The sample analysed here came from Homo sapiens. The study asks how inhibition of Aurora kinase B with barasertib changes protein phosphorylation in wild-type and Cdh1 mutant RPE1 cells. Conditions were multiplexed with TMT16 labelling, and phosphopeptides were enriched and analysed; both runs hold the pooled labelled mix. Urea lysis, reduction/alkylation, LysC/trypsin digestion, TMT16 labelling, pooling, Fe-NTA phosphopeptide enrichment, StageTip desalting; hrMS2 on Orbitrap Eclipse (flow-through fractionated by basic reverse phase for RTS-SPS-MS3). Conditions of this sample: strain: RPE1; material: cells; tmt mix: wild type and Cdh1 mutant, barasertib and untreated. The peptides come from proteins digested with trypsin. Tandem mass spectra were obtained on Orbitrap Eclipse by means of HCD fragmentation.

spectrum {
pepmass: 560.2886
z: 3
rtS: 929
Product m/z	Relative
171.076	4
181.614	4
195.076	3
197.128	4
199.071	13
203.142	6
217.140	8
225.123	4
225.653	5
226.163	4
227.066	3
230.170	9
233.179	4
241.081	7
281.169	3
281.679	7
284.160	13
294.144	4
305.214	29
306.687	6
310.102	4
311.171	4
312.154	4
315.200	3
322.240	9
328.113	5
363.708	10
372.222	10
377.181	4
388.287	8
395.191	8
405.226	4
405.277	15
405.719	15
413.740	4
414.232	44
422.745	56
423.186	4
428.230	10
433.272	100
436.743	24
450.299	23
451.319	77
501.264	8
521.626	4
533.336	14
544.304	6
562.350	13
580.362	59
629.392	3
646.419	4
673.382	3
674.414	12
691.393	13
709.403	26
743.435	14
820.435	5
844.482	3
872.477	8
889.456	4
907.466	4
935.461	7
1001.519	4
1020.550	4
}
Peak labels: 451.319: y1 +K(+304.21), 226.163: y1(2+), 580.362: y2 +E, 709.403: y3 +E, 433.272: b1 +(+304.21)-Q, 674.414: b3 +QL, 562.350: y2-H2O, 281.679: y2-H2O(2+), 691.393: y3-H2O, 820.435: y4-H2O, 907.466: y5-H3PO4, 1020.550: y6-H3PO4, 544.304: b2-NH3, 743.435: b4-H3PO4, 872.477: b5-H3PO4, 1001.519: b6-H3PO4, 405.277: a1, 533.336: a2, 646.419: a3, 305.214: tag ion
Proposed sequence: (+304.21)-QQLS(+79.97)EEEK(+304.21)
Conf.: firm, 99%
Modifications: a TMTpro tag on the N-terminus, phosphorylation on S4 and a TMTpro tag on K8
Monoisotopic mass: 1677.8472 Da
Bond coverage: 5 of 7
Protein: RNA polymerase-associated protein LEO1 (LEO1, Q8WVC0)
Residues: 202-209
Protein's organism: Homo sapiens
Precursor neutral mass: 1677.844 Da
Residues whose order the peaks leave open: Q2-L3, S4-E5